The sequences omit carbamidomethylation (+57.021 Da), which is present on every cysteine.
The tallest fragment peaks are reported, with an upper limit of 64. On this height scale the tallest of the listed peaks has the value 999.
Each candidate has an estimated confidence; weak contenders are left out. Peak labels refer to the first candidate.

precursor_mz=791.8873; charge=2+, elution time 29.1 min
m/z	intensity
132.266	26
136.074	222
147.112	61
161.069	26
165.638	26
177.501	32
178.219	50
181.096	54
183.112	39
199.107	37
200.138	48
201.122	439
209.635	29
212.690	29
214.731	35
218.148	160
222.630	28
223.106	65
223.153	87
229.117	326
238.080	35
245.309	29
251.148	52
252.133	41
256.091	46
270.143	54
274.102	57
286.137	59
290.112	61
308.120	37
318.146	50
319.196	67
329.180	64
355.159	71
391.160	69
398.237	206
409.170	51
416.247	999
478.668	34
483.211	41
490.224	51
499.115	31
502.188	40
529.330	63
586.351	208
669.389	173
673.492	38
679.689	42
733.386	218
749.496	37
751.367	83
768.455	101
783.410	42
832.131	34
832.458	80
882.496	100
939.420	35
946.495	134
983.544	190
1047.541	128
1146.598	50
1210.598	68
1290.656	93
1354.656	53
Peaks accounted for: {"136.074": "Y immonium", "147.112": "y1", "181.096": "internal PT-18", "199.107": "internal PT", "200.138": "y2-18", "201.122": "a2", "218.148": "y2", "229.117": "b2", "252.133": "internal PTA-18", "256.091": "internal EGS-18", "270.143": "internal PTA", "274.102": "internal EGS", "286.137": "b3", "290.112": "internal GSY-18", "308.120": "internal GSY", "318.146": "internal M[Oxidation]GL", "319.196": "y3", "355.159": "b4-18", "398.237": "y4-18", "409.170": "internal GSYT", "416.247": "y4", "529.330": "y5", "586.351": "y6", "669.389": "y7-64", "733.386": "y7", "768.455": "y8-64", "832.458": "y8", "882.496": "y9-64", "946.495": "y9", "983.544": "y10-64", "1047.541": "y10", "1210.598": "y11", "1290.656": "y13-64", "1354.656": "y13"}
Suggested sequence: VEGSYTNVM[Oxidation]GLPTAK
Probability correct: 0.99
Bonds covered: 13 of 14; Protein match: dTTP/UTP pyrophosphatase (Fjoh_2955, A5FFP4); Protein positions: 171-185; Stretches of unproven order: V1-E2

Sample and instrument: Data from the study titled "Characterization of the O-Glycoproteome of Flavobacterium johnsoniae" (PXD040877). Organism(s): Flavobacterium johnsoniae UW101. The sample: strain: UW101; material: soluble fraction; extract: SDS-PAGE gel bands, trypsin digest. The protease used was trypsin. Instrument of acquisition: Orbitrap Fusion Lumos.